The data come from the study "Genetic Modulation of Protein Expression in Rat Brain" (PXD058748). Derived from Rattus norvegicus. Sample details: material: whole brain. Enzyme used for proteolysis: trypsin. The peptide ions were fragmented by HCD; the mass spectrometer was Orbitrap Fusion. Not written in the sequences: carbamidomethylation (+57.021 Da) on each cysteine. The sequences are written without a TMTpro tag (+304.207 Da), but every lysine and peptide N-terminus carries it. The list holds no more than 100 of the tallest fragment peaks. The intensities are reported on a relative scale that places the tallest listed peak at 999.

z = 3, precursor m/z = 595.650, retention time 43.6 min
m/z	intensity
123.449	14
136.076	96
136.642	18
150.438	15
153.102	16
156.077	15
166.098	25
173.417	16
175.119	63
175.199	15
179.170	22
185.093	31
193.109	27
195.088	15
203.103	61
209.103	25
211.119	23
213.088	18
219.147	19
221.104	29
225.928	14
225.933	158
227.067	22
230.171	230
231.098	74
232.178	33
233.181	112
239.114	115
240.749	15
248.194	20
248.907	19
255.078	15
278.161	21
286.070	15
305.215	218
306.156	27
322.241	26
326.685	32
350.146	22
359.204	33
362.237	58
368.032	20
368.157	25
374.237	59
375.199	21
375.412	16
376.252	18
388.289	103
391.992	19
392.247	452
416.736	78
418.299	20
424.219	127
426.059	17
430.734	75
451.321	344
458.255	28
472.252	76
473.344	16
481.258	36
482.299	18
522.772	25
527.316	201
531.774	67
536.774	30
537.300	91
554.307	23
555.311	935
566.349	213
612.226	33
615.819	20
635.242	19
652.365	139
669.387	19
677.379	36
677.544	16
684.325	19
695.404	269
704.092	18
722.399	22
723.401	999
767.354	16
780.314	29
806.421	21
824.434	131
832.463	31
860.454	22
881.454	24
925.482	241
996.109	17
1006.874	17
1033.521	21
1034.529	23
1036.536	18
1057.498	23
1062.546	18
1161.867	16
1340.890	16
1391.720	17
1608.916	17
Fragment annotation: 136.076 [immonium Y], 203.103 [int. TE-CO], 209.103 [int. AH], 211.119 [int. HT-CO], 213.088 [int. TE-H2O], 221.104 [int. HT-H2O], 231.098 [int. TE], 239.114 [int. HT], 305.215 [intact tag], 306.156 [int. PAH], 350.146 [int. HTE-H2O], 368.157 [int. HTE], 392.247 [b1], 430.734 [b5²⁺], 451.321 [y1], 472.252 [b6-H2O²⁺], 481.258 [b6²⁺], 522.772 [y6-H2O²⁺], 527.316 [a2], 531.774 [y6²⁺], 536.774 [b7-H2O²⁺], 537.300 [b2-H2O], 555.311 [b2], 566.349 [y2], 615.819 [y8²⁺], 652.365 [b3], 677.379 [y3-H2O], 695.404 [a4], 723.401 [b4], 806.421 [y4-H2O], 824.434 [y4], 832.463 [a5], 860.454 [b5], 925.482 [y5], 1062.546 [y6]
Ranked matches: {"SYPAHTEEDK": 0.99}
Elemental formula: C66[13C]14H123N15[15N]4O26
Intensity explained: 71%
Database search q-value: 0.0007
Observed mass: 1783.928 Da
Order not fixed by the main ion series: none